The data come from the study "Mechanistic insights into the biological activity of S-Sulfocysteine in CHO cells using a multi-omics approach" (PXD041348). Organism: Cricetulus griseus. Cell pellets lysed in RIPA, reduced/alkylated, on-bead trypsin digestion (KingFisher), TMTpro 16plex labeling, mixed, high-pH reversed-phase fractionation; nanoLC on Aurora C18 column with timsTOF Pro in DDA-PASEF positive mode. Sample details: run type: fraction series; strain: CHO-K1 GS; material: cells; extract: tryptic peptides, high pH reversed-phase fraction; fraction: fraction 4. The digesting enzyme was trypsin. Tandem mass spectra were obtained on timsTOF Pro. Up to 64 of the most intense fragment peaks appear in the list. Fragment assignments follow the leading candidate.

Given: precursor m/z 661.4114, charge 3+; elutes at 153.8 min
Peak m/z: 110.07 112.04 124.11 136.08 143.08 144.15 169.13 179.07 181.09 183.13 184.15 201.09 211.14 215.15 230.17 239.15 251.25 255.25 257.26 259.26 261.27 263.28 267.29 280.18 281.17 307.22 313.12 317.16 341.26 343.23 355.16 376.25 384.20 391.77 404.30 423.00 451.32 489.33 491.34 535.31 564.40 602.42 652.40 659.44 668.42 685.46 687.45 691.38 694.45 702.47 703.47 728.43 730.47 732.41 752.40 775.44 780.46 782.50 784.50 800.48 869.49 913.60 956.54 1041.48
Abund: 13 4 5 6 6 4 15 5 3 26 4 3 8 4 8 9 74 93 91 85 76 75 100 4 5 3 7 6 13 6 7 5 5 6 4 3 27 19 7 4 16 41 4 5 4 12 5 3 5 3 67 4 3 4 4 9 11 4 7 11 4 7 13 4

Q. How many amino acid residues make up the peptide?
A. Residue count: 13.

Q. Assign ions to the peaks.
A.
376.25  b1
451.32  y1
489.33  b2
535.31  y7++
564.40  y2
602.42  b3
685.46  b4-H2O
703.47  b4
782.50  b5-H2O
913.60  b6
956.54  y6

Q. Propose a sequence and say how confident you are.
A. [TMTpro]-ALITPLISSSMIK[TMTpro]
Reliability: 0.99

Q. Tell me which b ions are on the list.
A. b1, b2, b3, b4 and b6.

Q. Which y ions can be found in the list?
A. y1, y2, y6 and y7.